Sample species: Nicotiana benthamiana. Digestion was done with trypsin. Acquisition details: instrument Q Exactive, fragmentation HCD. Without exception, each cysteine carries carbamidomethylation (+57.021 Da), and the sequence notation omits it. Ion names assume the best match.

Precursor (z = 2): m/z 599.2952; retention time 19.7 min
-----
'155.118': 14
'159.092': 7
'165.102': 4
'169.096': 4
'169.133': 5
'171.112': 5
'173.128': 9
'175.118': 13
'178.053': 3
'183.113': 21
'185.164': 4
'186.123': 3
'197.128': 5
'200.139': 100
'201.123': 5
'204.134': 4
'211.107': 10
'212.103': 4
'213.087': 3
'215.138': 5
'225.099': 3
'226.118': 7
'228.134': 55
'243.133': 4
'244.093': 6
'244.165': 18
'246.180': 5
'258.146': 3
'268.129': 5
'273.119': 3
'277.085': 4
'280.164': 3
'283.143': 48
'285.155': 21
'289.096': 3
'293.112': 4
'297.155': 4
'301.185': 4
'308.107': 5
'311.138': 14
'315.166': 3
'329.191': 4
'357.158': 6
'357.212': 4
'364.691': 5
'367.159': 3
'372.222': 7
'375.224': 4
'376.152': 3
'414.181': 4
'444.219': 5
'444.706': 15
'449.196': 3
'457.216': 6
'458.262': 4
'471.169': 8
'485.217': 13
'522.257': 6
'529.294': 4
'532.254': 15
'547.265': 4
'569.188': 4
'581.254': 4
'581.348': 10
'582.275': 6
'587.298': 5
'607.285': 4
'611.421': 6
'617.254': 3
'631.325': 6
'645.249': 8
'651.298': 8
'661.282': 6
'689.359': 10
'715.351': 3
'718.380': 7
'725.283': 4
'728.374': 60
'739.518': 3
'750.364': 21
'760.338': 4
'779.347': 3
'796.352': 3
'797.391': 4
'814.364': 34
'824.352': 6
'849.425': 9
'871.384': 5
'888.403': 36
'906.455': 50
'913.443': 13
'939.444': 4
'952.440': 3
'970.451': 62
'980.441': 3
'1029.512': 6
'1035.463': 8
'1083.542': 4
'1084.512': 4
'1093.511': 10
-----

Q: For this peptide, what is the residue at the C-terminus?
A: Lysine [K].

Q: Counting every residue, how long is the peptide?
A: 10 residues.

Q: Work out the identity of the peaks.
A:
200.139	a(2)
970.451	y(8)
228.134	b(2)
906.455	y(8)-CH4SO
888.403	b(8)-CH4SO
814.364	y(6)
750.364	y(6)-CH4SO
285.155	b(3)
913.443	y(7)
211.107	b(2)-NH3
651.298	y(5)
457.216	y(7) 2+
522.257	y(4)
268.129	b(3)-NH3
587.298	y(5)-CH4SO
246.180	y(2)
458.262	y(4)-CH4SO
1083.542	y(9)
357.212	y(3)-H2O
569.188	YEM(+15.99)E internal
375.224	y(3)
376.152	M(+15.99)EV internal
952.440	y(8)-H2O
796.352	y(6)-H2O

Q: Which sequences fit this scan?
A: NLGVYEM(+15.99)EVK
Match probability: 99%

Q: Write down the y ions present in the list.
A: y2, y3, y4, y5, y6, y7, y8 and y9.

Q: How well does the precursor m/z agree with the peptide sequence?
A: theoretical_mz=599.2946; error=+0.9 ppm.

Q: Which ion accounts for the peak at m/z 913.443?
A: Ion: y(7). m/z: 913.443. Corresponds to the last 7 residues (VYEMEVK), charge 1+.

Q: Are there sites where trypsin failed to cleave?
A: The peptide contains none.